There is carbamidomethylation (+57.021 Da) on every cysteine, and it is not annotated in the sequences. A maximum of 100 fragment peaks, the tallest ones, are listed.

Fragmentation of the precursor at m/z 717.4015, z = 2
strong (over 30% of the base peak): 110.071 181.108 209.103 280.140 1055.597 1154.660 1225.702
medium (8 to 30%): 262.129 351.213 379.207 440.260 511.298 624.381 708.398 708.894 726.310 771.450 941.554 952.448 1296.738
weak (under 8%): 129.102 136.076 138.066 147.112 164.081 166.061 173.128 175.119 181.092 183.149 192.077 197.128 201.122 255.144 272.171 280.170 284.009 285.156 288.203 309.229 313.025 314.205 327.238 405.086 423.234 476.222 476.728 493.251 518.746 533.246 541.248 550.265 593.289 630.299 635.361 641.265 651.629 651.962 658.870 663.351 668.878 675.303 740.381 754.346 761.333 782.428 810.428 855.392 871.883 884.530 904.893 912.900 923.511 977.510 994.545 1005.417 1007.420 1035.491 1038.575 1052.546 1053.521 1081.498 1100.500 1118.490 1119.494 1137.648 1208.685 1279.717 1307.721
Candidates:
1. HAAVNGLFLAPAPR 0.99
Modified residues: none
Elemental formula: C66H104N20O16
Calculated mass: 1432.7939 Da
Share of listed intensity explained: 86%
Cleavages seen: 12 of 13
Observed mass: 1432.788 Da
Explained peaks:
y1	175.119
y2	272.171
y4	440.260
y5	511.298
y6	624.381
y7	771.450
y8	884.530
y9	941.554
y10	1055.597
y11	1154.660
y12	1225.702
y13	1296.738
b2	209.103
b3	280.140
b4	379.207
b5	493.251
b7	663.351
b8	810.428
b9	923.511
b10	994.545
y2-NH3	255.144
y4-NH3	423.234
y10-NH3	1038.575
y11-NH3	1137.648
y12-NH3	1208.685
y13-NH3	1279.717
b3-H2O	262.129
b5-NH3	476.222
b6-NH3	533.246
b10-NH3	977.510
a2	181.108
a4	351.213
a7	635.361
a8	782.428
prec-H2O 2+	708.398
prec-NH3 2+	708.894
int AVN	285.156
H immonium	110.071

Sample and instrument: In terms of species, the sample is from Homo sapiens. Fragmentation was done with HCD.